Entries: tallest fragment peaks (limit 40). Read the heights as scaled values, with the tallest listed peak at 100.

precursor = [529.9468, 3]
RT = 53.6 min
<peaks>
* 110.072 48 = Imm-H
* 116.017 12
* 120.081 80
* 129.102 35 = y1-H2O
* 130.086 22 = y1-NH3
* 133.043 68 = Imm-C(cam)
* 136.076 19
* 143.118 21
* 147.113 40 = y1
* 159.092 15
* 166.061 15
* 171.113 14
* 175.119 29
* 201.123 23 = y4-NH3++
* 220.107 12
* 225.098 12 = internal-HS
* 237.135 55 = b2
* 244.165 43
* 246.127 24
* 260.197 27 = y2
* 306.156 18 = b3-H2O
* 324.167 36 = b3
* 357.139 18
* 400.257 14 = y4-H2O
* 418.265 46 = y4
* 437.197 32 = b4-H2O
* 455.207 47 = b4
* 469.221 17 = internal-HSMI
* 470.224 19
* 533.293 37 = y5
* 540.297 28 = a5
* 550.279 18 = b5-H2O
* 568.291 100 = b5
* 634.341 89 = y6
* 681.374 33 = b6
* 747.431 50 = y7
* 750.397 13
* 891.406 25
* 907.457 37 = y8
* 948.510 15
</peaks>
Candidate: VHSMIIC[+57.0215]LTDGTLK
Reliability: firm, 99%
PTMs: carbamidomethylation on C7
Molecular formula: C68H118N18O21S2
Calculated mass: 1586.8160 Da
Precursor error: +1.6 ppm
Matched intensity: 71%
Backbone bonds with an ion: 11 of 13
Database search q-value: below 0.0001
Observed mass: 1586.819 Da
Order not fixed by the main ion series: V1-H2, G11-T12

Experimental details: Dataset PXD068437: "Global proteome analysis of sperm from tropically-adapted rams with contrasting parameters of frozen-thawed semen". Species: Ovis aries. Recorded for this sample: strain: hair sheep. The digestion used trypsin. The mass spectrometer was Q Exactive Plus.